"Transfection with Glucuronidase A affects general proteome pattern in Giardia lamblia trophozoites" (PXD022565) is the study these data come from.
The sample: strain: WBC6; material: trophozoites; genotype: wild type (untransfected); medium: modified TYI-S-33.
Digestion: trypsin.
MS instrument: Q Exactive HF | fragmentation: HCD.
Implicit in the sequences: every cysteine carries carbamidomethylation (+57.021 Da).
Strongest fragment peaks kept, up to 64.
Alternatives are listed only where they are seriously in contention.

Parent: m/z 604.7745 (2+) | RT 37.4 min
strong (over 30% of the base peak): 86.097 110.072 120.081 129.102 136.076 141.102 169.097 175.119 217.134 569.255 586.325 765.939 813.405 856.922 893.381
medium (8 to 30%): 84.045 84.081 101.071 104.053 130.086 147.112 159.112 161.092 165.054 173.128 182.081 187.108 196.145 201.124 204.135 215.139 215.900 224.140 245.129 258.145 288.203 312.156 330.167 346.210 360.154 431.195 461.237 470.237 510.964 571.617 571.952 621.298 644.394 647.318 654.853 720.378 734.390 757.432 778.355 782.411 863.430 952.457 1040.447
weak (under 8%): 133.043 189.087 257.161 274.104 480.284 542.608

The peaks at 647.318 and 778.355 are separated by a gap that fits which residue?
Gap of 131.037 observed, consistent with residue mass 131.040 for methionine (M).

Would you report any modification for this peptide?
No, none.

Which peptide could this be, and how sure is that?
APFDMWDAQK, almost certain

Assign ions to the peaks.
y1+ (147.112); y3+ (346.210); y4+ (461.237); y5+ (647.318); y6+ (778.355); y7+ (893.381); y8+ (1040.447); y9++ (569.255); b2+ (169.097); b4+ (431.195); y1-H2O+ (129.102); y1-NH3+ (130.086); y2-H2O+ (257.161); y2-NH3+ (258.145); a2+ (141.102); PFD internal (360.154); immonium Q-NH3 (84.045); immonium K-NH3 (84.081); immonium Q (101.071); immonium M (104.053); immonium F (120.081)

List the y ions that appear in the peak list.
y1, y3, y4, y5, y6, y7, y8 and y9.